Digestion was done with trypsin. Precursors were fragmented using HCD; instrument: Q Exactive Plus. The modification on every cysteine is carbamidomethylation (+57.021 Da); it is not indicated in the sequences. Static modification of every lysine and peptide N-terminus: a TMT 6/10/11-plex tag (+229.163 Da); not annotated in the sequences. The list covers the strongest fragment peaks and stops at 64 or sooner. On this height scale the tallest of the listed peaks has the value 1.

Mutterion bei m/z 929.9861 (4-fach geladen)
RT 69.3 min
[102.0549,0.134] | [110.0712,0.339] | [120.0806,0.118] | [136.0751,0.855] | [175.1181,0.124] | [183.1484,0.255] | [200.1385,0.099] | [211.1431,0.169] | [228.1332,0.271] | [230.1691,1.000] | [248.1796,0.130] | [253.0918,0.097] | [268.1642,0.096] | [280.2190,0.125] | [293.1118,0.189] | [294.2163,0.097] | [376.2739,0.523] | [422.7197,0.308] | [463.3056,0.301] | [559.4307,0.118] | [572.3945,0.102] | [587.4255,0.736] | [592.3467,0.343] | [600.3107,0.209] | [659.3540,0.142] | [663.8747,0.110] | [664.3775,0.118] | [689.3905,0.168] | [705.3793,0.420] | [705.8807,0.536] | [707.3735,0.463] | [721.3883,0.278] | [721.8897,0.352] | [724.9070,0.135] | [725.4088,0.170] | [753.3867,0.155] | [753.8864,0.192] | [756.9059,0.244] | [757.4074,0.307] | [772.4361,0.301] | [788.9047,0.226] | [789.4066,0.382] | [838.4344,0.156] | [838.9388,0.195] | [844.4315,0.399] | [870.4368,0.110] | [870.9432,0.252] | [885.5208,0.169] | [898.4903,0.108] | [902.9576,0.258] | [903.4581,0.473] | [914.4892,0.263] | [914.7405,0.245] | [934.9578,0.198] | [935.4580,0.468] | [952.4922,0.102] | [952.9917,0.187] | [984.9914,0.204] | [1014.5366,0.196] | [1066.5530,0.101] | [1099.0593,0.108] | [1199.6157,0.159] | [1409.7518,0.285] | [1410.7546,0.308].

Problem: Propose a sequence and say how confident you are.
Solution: KPPM(ox)M(ox)SIDDAYEVLNLPIGQGLHDESK [near certain, 99%]

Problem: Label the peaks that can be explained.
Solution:
376.2739 → y1
463.3056 → y2
592.3467 → y3
707.3735 → y4
844.4315 → y5
422.7197 → y5^2
1014.5366 → y7
1199.6157 → y9
600.3107 → y9^2
1409.7518 → y11
705.3793 → y11^2
587.4255 → b1
294.2163 → b1^2
753.3867 → b9^2
788.9047 → b10^2
870.4368 → b11^2
934.9578 → b12^2
559.4307 → a1
268.1642 → int PIG
102.0549 → imm(E)
110.0712 → imm(H)
136.0751 → imm(Y)
230.1691 → tag ion
705.8807 → y11^2 13C
753.8864 → b9^2 13C
789.4066 → b10^2 13C
1410.7546 → y11 13C

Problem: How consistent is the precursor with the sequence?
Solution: Theory gives m/z 929.9925; the error is then -6.9 ppm.

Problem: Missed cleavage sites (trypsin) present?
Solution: Count: 0.

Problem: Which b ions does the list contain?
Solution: b1, b9, b10, b11 and b12.